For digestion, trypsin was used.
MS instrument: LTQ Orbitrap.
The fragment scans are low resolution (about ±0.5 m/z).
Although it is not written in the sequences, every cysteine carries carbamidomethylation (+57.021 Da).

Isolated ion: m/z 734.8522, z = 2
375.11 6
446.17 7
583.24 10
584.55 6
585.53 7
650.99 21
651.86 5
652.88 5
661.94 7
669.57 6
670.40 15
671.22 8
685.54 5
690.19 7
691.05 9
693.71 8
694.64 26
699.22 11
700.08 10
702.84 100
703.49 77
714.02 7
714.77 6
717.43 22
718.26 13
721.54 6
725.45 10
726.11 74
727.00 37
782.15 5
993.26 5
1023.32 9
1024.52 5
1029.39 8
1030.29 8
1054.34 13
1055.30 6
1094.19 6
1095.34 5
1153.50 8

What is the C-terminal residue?
Lysine, i.e. K.

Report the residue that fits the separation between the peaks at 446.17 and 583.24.
It works out to 137.07, which fits histidine (H) (residue mass 137.06).

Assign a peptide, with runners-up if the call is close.
#1 APM[+15.9949]VGNNVSHANNK (prob. 99%)

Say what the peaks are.
mz,ion
375.11,y3
446.17,y4
583.24,y5
650.99,y12++
670.40,y6
671.22,y6 isotope
699.22,y13++
726.11,parent-H2O++
782.15,b8-NH3
1023.32,b10
1054.34,y10
1055.30,y10 isotope
1153.50,y11

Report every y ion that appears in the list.
y3, y4, y5, y6, y10, y11, y12 and y13.

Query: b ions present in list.
b10.

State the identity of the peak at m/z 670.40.
The peak at m/z 670.40 belongs to y6, i.e. the last 6 residues (SHANNK), charge 1+.

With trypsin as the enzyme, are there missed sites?
It has none.